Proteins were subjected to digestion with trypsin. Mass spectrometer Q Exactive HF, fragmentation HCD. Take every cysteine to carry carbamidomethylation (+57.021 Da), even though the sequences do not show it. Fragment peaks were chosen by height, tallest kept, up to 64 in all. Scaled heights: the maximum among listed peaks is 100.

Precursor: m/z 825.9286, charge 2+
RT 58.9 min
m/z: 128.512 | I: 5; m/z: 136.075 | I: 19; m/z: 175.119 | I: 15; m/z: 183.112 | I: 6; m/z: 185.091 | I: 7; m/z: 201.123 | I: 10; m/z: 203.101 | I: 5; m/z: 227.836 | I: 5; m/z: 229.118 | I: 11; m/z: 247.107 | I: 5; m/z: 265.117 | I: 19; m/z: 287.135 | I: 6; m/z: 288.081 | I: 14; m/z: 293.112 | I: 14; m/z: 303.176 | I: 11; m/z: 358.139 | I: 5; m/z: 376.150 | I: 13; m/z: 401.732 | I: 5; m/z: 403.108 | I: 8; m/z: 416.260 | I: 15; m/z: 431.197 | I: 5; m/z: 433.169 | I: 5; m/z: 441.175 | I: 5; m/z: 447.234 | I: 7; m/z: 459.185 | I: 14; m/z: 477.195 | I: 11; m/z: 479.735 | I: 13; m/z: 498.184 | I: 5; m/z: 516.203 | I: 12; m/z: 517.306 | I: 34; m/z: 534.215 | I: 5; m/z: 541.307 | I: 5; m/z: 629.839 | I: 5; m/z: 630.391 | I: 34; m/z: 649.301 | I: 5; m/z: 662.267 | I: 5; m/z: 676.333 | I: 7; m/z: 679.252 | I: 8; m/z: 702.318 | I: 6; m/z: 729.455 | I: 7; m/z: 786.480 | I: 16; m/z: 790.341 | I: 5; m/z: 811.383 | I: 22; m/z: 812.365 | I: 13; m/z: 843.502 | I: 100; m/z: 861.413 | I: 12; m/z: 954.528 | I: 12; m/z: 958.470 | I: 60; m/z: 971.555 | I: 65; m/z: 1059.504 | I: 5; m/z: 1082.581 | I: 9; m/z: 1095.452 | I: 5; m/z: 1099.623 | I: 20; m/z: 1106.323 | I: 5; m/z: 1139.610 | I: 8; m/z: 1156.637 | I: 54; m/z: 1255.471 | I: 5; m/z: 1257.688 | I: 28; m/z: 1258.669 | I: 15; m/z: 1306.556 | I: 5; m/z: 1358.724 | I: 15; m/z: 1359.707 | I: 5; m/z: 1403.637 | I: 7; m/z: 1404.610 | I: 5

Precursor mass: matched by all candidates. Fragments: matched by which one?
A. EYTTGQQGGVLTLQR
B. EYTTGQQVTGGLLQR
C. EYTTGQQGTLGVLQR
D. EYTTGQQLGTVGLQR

A, i.e. EYTTGQQGGVLTLQR. Matched b and y ion counts: 14 for A, 10 for B, 11 for C and 10 for D.

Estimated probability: 99%
Assigned peaks: imm Y 136.075 | y1 175.119 | TT-H2O internal 185.091 | TT internal 203.101 | a2 265.117 | TGQ internal 287.135 | b2 293.112 | y2 303.176 | b3-H2O 376.150 | y3 416.260 | b4-H2O 477.195 | y4 517.306 | b5-H2O 534.215 | y10-H2O 2+ 541.307 | y5 630.391 | b6-H2O 662.267 | y6 729.455 | y7 786.480 | b7-H2O 790.341 | y8 843.502 | y9-NH3 954.528 | y9 971.555 | y10-NH3 1082.581 | y10 1099.623 | y11-NH3 1139.610 | y11 1156.637 | y12 1257.688 | y13 1358.724
Probably co-isolated: LDDGDYLCDDGCHNSCPSCTPGQTQHYK, 4+, precursor 825.82. Ions: b2 229.118 | y3 447.234 | y5 676.333 | b6 679.252 | y7 861.413 | y8 958.470 | y12 1403.637